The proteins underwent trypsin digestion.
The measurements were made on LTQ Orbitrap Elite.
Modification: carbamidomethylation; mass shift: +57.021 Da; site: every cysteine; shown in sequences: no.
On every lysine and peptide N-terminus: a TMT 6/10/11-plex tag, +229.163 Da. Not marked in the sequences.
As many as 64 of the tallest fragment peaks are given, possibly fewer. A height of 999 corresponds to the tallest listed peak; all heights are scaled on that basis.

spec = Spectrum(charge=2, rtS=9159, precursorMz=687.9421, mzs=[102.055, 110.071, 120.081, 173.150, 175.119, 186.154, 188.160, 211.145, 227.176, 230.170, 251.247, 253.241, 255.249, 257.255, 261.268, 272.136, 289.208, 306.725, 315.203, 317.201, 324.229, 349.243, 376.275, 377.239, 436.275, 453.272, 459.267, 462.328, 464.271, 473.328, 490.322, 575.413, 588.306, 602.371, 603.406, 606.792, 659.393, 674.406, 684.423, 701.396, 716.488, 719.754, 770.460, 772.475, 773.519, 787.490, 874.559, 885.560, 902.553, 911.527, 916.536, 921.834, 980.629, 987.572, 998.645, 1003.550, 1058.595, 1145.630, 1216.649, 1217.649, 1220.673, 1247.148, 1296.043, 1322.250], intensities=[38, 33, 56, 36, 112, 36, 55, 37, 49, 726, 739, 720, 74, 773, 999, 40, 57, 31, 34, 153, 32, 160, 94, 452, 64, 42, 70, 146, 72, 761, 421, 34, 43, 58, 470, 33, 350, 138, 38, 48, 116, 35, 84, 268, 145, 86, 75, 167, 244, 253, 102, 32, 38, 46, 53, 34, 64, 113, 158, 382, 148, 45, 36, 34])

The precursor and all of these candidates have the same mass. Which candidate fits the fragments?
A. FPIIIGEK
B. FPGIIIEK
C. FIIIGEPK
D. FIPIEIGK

Candidate C: FIIIGEPK. Totals of matched b and y ions: 3 for A, 3 for B, 13 for C and 5 for D.

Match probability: 99%
Fragment annotation:
ion	m/z
y1	376.275
y2	473.328
y3	602.371
y4	659.393
y5	772.475
y6	885.560
y7	998.645
b1	377.239
b2	490.322
b3	603.406
b4	716.488
b5	773.519
b6	902.553
y7-H2O	980.629
a1	349.243
a2	462.328
a3	575.413
a6	874.559
imm E	102.055
imm F	120.081
cleaved tag	230.170